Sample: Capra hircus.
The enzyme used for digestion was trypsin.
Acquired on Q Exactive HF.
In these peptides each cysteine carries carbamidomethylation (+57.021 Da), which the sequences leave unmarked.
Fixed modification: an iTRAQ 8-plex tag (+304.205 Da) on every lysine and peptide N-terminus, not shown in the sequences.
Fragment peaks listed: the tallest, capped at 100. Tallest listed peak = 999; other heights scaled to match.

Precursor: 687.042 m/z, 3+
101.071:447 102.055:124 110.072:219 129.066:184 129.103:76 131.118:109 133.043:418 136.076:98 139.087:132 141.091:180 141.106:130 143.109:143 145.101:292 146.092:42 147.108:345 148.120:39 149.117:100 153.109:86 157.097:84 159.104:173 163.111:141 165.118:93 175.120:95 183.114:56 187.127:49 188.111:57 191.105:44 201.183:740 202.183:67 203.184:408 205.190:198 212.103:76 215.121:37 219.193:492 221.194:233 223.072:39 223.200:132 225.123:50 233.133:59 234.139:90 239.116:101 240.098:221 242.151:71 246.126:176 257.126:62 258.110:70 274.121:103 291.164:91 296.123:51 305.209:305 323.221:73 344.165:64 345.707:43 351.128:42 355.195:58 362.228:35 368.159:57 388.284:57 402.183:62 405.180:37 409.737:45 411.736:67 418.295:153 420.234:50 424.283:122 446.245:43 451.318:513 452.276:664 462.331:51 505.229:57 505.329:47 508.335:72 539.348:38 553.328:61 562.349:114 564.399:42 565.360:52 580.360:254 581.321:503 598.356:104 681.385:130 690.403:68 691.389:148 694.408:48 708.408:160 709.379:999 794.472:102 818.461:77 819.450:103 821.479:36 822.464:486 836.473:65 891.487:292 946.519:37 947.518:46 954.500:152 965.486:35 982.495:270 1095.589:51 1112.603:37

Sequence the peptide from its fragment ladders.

The precursor sits at m/z 687.042 with charge 3+, so the neutral mass is 2058.104 Da.

From the C-terminus, the y series, with water plus one proton (19.018) as its origin:
y1 451.318: +432.300 = K(+304.21)
y2 580.360: +129.042 = E
y3 708.408: +128.048 = Q
y4 836.473: +128.065 = Q
MH+ minus the last y ion: 1222.64 = a gap that this step does not resolve

b series (read from the N-terminus; start 1.007, a proton):
b1 452.276: +451.269 = F with the terminal +304.21
b2 581.321: +129.045 = E
b3 709.379: +128.058 = Q
b4 822.464: +113.085 = L/I
b5 982.495: +160.031 = C(+57.02)
b6 1095.589: +113.094 = L/I

Joining the ladders at b 1095.589 and y 836.473: 128.06 = Q

The assignment is FEQLCLQQQEK, and calculation gives its mass as 2058.103 Da. The steps do not tell L from I, so the letters chosen there are not shown by the ladders.

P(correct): 0.99
What each peak is: Imm-Q 101.071; Imm-E 102.055; Imm-C(cam) 133.043; whole tag 305.209; y3-H2O++ 345.707; y4-H2O++ 409.737; a1 424.283; y1 451.318; b1 452.276; a2 553.328; y2-H2O 562.349; y2 580.360; b2 581.321; a3 681.385; y3-H2O 690.403; y3-NH3 691.389; y3 708.408; b3 709.379; a4 794.472; y4-H2O 818.461; y4-NH3 819.450; b4 822.464; y4 836.473; y5-H2O 946.519; y5-NH3 947.518; a5 954.500; b5 982.495; b6 1095.589